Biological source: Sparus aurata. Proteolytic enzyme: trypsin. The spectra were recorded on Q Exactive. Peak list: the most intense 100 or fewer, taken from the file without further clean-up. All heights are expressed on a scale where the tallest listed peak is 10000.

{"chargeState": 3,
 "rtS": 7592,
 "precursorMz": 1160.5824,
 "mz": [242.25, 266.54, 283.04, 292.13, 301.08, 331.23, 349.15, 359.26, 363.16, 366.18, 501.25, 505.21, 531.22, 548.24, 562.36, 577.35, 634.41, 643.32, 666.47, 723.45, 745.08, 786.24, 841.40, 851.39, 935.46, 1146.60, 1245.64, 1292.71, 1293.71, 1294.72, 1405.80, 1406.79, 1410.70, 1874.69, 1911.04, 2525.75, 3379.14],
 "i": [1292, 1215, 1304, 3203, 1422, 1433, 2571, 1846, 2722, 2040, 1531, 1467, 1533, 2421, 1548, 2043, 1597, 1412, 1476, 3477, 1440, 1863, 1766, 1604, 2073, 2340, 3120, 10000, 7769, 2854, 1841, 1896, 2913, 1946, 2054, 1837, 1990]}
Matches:
1. GQYQALSQDPNSLSNLDQDLPNNMIHQVVIK (60%)
2. another sequence or form (40%)
Measured neutral mass: 3478.725 Da
Interpreted peaks:
- y_11, 1292.71
- y_11 13C, 1293.71
- y_6, 723.45
- y_11 13C2, 1294.72
- internal YQA, 363.16
- b_3, 349.15
- b_5, 548.24
- y_12 13C, 1406.79
- y_3, 359.26
- y_12, 1405.80
- b_5-NH3, 531.22
- b_6-H2O, 643.32